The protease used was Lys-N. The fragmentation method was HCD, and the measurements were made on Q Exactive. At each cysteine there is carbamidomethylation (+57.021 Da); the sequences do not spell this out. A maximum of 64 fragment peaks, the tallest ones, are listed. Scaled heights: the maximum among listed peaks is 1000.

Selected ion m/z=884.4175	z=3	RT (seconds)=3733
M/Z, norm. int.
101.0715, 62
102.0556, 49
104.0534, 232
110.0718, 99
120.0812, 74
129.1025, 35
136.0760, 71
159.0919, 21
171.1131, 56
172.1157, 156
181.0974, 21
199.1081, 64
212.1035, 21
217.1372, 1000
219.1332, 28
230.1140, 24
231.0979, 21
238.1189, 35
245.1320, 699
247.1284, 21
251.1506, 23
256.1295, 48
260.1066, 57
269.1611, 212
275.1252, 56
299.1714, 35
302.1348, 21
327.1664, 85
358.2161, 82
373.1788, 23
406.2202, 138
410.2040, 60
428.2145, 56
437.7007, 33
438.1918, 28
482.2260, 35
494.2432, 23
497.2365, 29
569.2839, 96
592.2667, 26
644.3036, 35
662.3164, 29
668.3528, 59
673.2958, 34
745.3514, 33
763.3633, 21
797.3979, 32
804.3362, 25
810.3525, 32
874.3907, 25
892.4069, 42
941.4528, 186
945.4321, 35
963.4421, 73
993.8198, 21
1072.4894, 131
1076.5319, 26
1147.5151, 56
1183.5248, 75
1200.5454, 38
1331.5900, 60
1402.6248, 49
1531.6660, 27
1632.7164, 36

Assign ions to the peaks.
101.0715 = immonium Q; 102.0556 = immonium E; 104.0534 = immonium M; 110.0718 = immonium H; 120.0812 = immonium F; 136.0760 = immonium Y; 171.1131 = int. PT-CO; 181.0974 = int. PT-H2O; 199.1081 = int. PT; 212.1035 = int. TGA-H2O; 217.1372 = a2; 230.1140 = int. TGA; 231.0979 = int. TE; 238.1189 = int. PTG-H2O; 245.1320 = b2; 247.1284 = int. HH-CO; 251.1506 = y2-H2O; 256.1295 = int. PTG; 260.1066 = int. MQ; 269.1611 = y2; 275.1252 = int. HH; 302.1348 = int. TEA; 327.1664 = int. PTGA; 358.2161 = b3; 406.2202 = y3; 428.2145 = int. PTGAT; 438.1918 = int. YHH; 569.2839 = y4; 592.2667 = y10-NH3^2+; 668.3528 = y5; 797.3979 = y6; 941.4528 = y8; 1072.4894 = y9; 1147.5151 = y21^2+; 1183.5248 = y10-NH3; 1200.5454 = y10; 1331.5900 = y11; 1402.6248 = y12; 1531.6660 = y13; 1632.7164 = y14

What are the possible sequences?
#1 MILPTGATSFTEAMQMGSEVYHHL [near certain, 99%]

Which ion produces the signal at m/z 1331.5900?
The signal at m/z 1331.5900 corresponds to y11, namely the last 11 residues (MQMGSEVYHHL), charge 1+.

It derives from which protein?
Enolase (A0A1I8GJC7), residues 168 to 191 (not unique: other genes encoding it, 2).

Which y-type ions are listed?
y2, y3, y4, y5, y6, y8, y9, y10, y11, y12, y13, y14 and y21.

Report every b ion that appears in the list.
b2 and b3.